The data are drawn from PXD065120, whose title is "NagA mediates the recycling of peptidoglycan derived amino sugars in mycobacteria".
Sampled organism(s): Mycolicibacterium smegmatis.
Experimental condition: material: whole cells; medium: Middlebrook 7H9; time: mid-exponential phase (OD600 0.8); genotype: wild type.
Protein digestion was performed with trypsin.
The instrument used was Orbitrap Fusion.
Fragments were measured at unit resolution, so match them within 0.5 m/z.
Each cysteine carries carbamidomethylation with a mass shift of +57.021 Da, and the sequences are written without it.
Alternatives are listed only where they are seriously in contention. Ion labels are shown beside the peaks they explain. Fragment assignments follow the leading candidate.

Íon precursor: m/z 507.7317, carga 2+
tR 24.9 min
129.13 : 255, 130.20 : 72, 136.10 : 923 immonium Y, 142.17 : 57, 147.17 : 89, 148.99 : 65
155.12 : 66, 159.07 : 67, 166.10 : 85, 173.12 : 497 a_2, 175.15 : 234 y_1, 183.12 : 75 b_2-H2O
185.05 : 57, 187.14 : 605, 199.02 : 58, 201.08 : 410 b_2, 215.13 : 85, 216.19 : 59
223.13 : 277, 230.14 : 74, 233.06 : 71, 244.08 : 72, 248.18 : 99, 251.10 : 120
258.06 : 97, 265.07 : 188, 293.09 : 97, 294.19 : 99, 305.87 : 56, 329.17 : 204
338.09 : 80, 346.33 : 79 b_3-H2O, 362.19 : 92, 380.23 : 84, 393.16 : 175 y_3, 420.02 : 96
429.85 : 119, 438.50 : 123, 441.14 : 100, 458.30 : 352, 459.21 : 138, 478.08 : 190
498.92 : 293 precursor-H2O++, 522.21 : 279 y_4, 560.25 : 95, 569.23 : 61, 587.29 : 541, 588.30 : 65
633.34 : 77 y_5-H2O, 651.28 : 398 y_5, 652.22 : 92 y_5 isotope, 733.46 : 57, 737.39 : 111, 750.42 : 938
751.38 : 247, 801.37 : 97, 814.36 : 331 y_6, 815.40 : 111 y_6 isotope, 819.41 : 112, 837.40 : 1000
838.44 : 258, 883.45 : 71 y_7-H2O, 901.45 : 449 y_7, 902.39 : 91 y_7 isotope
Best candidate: ISYEEAM(+15.99)R
ID confidence: 99%
Monoisotopic mass: 1013.4488 Da | Error: +0.0 ppm | Matched intensity: 36% | Protein match: Aspartate--tRNA(Asp/Asn) ligase (aspS, A0QWN3) | Organism: Mycolicibacterium smegmatis | Order not shown by the fragments: A6-M7